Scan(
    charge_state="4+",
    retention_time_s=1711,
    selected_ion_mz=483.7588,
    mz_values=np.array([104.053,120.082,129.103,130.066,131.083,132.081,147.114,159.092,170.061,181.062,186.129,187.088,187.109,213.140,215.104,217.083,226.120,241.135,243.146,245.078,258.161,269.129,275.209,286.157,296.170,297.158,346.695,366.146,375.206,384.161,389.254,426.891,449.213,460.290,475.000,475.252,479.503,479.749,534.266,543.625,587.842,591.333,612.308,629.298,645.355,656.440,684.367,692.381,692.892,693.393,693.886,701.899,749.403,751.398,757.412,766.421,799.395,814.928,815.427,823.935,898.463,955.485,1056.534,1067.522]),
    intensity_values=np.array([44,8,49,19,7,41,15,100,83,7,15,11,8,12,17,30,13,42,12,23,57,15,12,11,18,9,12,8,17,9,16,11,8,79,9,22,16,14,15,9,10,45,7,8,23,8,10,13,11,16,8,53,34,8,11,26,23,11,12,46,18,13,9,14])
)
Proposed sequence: WVDELDRLGVGTMANKK - 0.99
Modifications: none | Monoisotopic mass: 1930.9935 Da | Precursor error: +6.5 ppm | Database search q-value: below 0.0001 | Precursor neutral mass: 1931.006 Da
Matched peaks:
147.114 → y1
275.209 → y2
389.254 → y3
460.290 → y4
591.333 → y5
296.170 → y5^2
692.381 → y6
346.695 → y6^2
749.403 → y7
375.206 → y7^2
587.842 → y11^2
645.355 → y12^2
701.899 → y13^2
766.421 → y14^2
823.935 → y15^2
286.157 → b2
129.103 → y1-H2O
692.892 → y13-H2O^2
693.393 → y13-NH3^2
757.412 → y14-H2O^2
814.928 → y15-H2O^2
815.427 → y15-NH3^2
449.213 → b7-NH3^2
1067.522 → b9-NH3
534.266 → b9-NH3^2
612.308 → b11-NH3^2
258.161 → a2
479.503 → parent-NH3^4
187.109 → int(VD-CO)
215.104 → int(VD)
217.083 → int(DE-CO)
243.146 → int(NK)
245.078 → int(DE)
104.053 → imm M
159.092 → imm W
479.749 → parent-NH3^4 iso1

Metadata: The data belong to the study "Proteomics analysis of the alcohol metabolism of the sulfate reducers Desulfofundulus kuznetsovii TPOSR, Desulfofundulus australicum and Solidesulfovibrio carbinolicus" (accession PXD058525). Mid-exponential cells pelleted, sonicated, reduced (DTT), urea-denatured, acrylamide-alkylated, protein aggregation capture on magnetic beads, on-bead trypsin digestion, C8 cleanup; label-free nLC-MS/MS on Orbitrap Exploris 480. Recorded for this sample: material: cells; genotype: wild type; treatment: electron donor: methanol; dose: 20 mM; medium: sulfate basal medium with cobalt and vitamin B12; time: mid-exponential phase. Cleaved with trypsin. Instrument: Orbitrap Exploris 480, HCD.